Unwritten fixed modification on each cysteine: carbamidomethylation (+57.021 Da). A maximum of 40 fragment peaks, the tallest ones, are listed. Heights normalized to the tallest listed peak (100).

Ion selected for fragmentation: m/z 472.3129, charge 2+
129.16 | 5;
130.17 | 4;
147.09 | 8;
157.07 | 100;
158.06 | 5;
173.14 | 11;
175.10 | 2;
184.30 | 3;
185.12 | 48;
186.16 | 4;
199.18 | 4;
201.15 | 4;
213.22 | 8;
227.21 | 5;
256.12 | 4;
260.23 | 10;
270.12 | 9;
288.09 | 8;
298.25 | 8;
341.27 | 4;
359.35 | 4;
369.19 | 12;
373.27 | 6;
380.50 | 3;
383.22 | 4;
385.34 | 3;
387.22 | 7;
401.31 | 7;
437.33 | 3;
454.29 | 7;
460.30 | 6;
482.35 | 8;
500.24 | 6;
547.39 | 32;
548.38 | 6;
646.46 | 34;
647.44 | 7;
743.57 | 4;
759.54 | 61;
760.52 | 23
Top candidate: AILVSSLLK
Match probability: 0.80
Other possibilities: ALLVSSLIK [0.20]
Mass alone cannot separate the I and L versions.
Precursor neutral mass: 942.611 Da
Explained peaks, taking the likeliest candidate:
  147.09 y1
  260.23 y2
  373.27 y3
  460.30 y4
  547.39 y5
  646.46 y6
  759.54 y7
  185.12 b2
  298.25 b3
  129.16 y1-H2O
  157.07 a2
  270.12 a3
  548.38 y5 isotope
  647.44 y6 isotope
  760.52 y7 isotope

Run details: The biological material was derived from Buchnera aphidicola str. APS (Acyrthosiphon pisum). Cleaved with trypsin. Analysis was carried out on Orbitrap Fusion. Fragments were measured at unit resolution, so match them within 0.5 m/z.